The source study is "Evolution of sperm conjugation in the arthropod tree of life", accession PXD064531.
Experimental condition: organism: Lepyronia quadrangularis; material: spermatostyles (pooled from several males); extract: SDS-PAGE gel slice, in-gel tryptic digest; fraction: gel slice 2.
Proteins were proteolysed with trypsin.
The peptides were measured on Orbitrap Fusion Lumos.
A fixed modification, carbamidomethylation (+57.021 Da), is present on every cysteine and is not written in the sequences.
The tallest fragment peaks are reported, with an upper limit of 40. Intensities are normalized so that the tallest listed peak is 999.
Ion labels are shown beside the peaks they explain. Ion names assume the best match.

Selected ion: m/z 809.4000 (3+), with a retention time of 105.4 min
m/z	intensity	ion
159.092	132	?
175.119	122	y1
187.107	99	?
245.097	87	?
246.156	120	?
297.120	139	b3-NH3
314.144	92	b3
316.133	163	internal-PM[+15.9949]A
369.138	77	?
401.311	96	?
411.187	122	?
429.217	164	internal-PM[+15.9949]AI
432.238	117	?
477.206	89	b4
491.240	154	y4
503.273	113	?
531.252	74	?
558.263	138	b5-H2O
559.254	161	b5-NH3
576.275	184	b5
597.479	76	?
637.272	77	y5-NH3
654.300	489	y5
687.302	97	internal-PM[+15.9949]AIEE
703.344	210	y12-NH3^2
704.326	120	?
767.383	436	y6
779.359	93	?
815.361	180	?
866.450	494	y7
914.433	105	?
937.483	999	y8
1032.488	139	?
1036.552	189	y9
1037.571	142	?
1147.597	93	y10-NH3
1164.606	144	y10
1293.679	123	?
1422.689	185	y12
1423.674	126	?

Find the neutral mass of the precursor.
Evaluating 3 × (m/z − 1.00728) gives 2425.178 Da.

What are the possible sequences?
QGQYVPM[+15.9949]AIEEQVAVIYCGVR 99%